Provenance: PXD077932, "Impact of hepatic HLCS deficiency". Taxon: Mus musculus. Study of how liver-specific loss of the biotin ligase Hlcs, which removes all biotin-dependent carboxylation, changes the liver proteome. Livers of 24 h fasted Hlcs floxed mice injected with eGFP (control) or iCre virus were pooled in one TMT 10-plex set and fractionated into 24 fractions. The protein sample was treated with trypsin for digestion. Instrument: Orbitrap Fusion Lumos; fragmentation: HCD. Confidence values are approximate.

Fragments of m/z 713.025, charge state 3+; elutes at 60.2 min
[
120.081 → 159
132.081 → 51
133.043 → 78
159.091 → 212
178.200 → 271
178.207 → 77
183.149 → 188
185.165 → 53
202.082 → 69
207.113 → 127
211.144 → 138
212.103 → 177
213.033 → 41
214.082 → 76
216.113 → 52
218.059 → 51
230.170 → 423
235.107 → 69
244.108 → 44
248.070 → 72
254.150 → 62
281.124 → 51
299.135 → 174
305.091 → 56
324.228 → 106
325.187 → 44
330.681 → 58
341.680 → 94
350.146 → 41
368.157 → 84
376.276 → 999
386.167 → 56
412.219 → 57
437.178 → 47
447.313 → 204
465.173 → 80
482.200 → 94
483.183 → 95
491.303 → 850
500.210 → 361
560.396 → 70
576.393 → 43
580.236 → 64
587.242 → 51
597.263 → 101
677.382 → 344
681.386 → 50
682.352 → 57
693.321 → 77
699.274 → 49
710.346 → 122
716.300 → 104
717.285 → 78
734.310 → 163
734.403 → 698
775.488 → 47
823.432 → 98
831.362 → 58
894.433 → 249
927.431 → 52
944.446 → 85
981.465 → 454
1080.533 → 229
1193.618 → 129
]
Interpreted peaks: 376.276 is y1 +K[TMT6plex], 491.303 is y2 +D, 677.382 is y3 +W, 734.403 is y4 +G, 894.433 is y5 +C[Carbamidomethyl], 981.465 is y6 +S, 1080.533 is y7 +V, 1193.618 is y8 +I, 235.107 is b2 +FS, 734.310 is b7, 831.362 is b8 +P, 944.446 is b9 +I, 330.681 is y3-NH3++, 716.300 is b7-H2O, 717.285 is b7-NH3, 207.113 is a2, 183.149 is int PI-CO, 202.082 is int NS, 211.144 is int PI, 212.103 is int PN, 216.113 is int GW-CO, 218.059 is int C[Carbamidomethyl]G, 244.108 is int GW, 248.070 is int SC[Carbamidomethyl], 281.124 is int SPN-H2O, 299.135 is int SPN, 305.091 is int SC[Carbamidomethyl]G, 324.228 is int PII, 325.187 is int NPI, 386.167 is int SPNS, 412.219 is int SNPI, 500.210 is int PNSSN, 597.263 is int PNSSNP, 120.081 is imm. F, 133.043 is imm. C(cam), 159.091 is imm. W, 230.170 is whole tag
ID: FSPNSSNPIIVSC[Carbamidomethyl]GWDK[TMT6plex]
Estimated confidence: confident
Modified residues: carbamidomethylation on C13 and a TMT 6/10/11-plex tag on K17; Formula: C92[13C]4H146N23[15N]O29S; Calculated mass: 2136.0513 Da; Share of listed intensity explained: 77%; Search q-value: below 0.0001; Order taken from the database: F1-S2, P3-N7